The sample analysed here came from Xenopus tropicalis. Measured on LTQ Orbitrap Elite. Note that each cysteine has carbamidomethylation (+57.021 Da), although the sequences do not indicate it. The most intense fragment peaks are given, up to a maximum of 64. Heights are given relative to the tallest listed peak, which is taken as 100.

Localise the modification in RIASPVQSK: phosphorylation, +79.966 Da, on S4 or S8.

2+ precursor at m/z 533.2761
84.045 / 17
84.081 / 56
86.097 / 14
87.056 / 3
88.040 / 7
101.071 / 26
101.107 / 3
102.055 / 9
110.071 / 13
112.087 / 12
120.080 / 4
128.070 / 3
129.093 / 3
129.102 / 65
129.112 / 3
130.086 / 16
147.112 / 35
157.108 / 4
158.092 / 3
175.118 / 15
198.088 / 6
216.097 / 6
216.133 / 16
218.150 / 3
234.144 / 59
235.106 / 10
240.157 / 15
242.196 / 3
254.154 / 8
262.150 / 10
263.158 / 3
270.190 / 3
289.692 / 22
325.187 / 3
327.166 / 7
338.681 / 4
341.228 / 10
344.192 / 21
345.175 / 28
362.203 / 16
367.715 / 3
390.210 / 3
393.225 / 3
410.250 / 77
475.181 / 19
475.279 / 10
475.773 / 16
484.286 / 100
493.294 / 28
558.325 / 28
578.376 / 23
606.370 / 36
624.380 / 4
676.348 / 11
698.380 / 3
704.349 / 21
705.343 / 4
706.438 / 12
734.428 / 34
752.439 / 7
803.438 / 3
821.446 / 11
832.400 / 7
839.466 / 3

Putting the modification on S4 matches y2 at 234.144, y5 at 558.325 and b6 at 704.349; putting it on S8 does not. The modification lies on S4, hence RIAS[+79.9663]PVQSK.

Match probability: 99%
Matched peaks: 147.11 y1 | 234.14 y2 | 362.20 y3 | 558.33 y5 | 270.19 b2 | 341.23 b3 | 704.35 b6 | 832.40 b7 | 129.10 y1-H2O | 130.09 y1-NH3 | 216.13 y2-H2O | 344.19 y3-H2O | 345.18 y3-NH3 | 698.38 y7-H3PO4 | 410.25 b4-H3PO4 | 254.15 b5-H3PO4++ | 606.37 b6-H3PO4 | 734.43 b7-H3PO4 | 367.72 b7-H3PO4++ | 129.11 a1 | 242.20 a2 | 676.35 a6 | 484.29 precursor-H3PO4++ | 198.09 int QS-H2O | 216.10 int QS | 325.19 int PVQ | 84.05 imm(Q-NH3) | 84.08 imm(K-NH3) | 86.10 imm(L/I) | 101.07 imm(Q) | 101.11 imm(K) | 112.09 imm(R-NH3) | 705.34 b6 isotope